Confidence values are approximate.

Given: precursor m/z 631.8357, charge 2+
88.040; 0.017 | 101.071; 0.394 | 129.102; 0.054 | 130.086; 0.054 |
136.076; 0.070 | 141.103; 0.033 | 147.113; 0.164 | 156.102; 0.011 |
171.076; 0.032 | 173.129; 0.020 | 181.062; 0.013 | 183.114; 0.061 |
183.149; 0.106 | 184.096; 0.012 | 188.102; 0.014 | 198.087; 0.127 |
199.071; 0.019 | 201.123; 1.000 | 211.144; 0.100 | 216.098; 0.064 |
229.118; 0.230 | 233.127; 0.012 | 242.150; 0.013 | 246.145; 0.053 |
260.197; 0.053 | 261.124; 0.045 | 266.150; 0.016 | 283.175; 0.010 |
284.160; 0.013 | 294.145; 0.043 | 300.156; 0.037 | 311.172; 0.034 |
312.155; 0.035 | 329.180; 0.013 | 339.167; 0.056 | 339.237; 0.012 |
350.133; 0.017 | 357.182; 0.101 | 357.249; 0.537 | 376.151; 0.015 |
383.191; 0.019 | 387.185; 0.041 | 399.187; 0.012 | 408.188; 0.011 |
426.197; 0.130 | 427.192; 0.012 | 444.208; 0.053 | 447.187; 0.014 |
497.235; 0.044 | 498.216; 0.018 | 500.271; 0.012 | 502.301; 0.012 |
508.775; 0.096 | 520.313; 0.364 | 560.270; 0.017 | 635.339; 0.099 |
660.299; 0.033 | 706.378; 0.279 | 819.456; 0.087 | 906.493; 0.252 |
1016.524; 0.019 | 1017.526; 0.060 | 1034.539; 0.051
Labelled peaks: y1 147.11; y2 260.20; y3 357.25; y4 520.31; y5 635.34; y6 706.38; y7 819.46; y8 906.49; b2 229.12; b4 444.21; y1-H2O 129.10; y1-NH3 130.09; y3-H2O 339.24; y4-H2O 502.30; y9-NH3 1017.53; y9-H2O^2 508.78; b3-H2O 339.17; b4-H2O 426.20; a1 88.04; a2 201.12; a3 329.18; int PI-CO 183.15; int QS-CO 188.10; int QS-H2O 198.09; int PI 211.14; int QS 216.10; int YP-CO 233.13; int LQ 242.15; int YP 261.12; int IAD 300.16; int ADY 350.13; int DYP 376.15; int SIAD 387.19; int ADYP 447.19; imm Q 101.07; imm Y 136.08
Peptide call: DLQSIADYPIK [0.99]
PTMs: none
Chemical formula: C57H91N13O19
Monoisotopic mass: 1261.6554 Da
Bond coverage: 9 of 10
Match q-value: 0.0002
Stretches of unproven order: D1-L2

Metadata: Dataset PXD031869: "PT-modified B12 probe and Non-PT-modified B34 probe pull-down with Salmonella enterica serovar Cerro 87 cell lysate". Sample species: Salmonella enterica subsp. enterica serovar Cerro. Conditions of this sample: strain: Cerro 87; material: cell lysate pull-down; medium: LB; treatment: PT-modified DNA probe B12 pull-down. The protease used was trypsin. Spectra from Q Exactive.